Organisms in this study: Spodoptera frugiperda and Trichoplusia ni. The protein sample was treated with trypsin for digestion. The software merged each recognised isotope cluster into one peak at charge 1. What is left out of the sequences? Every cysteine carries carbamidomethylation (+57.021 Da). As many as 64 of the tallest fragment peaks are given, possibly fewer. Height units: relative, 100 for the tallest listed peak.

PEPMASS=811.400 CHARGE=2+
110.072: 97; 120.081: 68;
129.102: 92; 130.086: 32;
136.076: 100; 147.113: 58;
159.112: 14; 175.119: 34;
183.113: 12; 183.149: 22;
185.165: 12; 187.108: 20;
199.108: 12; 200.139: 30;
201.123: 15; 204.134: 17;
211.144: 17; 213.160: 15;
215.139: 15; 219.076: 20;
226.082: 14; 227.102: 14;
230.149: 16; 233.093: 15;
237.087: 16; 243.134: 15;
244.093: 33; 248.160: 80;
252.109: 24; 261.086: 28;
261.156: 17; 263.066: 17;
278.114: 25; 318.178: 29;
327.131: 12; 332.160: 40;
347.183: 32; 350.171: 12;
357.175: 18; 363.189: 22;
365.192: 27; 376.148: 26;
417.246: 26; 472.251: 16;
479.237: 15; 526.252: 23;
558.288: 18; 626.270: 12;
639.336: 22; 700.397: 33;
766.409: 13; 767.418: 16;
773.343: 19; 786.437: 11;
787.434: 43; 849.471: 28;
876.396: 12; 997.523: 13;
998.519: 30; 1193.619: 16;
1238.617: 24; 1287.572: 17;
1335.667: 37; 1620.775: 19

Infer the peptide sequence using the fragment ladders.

The precursor ion (m/z 811.400, charge 2+) has a neutral mass of 1620.785 Da.

Start at 19.018 (water plus a proton) and follow the y series from the C-terminus:
y1 147.113: +128.095 = K
y2 248.160: +101.047 = T
y3 363.189: +115.029 = D
y4 526.252: +163.063 = Y
y5 639.336: +113.084 = L/I
y7 849.471: +210.135 = a gap that may be L/I + P (this step gives no order)
Last y -> MH+ (whole peptide): 772.32 = a gap, left open

In the b series, reading runs from the N-terminus and begins at a proton (1.007):
b ion 365.192: +364.185 = a gap, left open
b ion 479.237: +114.045 = N
b ion 626.270: +147.033 = M(+15.99)
b ion 773.343: +147.073 = F

Together the steps give <364.185>NM[+15.9949]F<210.135>LYDTK, with each open stretch written as its mass. Leu and Ile weigh the same, so both are written L.

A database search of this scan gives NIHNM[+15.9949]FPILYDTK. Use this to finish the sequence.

NIH accounts for the 364.185 gap (calc. 364.186).
PI accounts for the 210.135 gap (calc. 210.137).
The peptide's calculated mass is 1620.797 Da.

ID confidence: 0.90
What each peak is: H immonium at 110.072; F immonium at 120.081; y1-H2O at 129.102; y1-NH3 at 130.086; Y immonium at 136.076; y1 at 147.113; internal PI-CO at 183.149; a2 at 200.139; internal PI at 211.144; y2-H2O at 230.149; y2 at 248.160; internal HN at 252.109; b3-H2O at 347.183; y3 at 363.189; b3 at 365.192; b4 at 479.237; y4 at 526.252; b5 at 626.270; y5 at 639.336; b6 at 773.343; y7 at 849.471; y10-CH4SO at 1193.619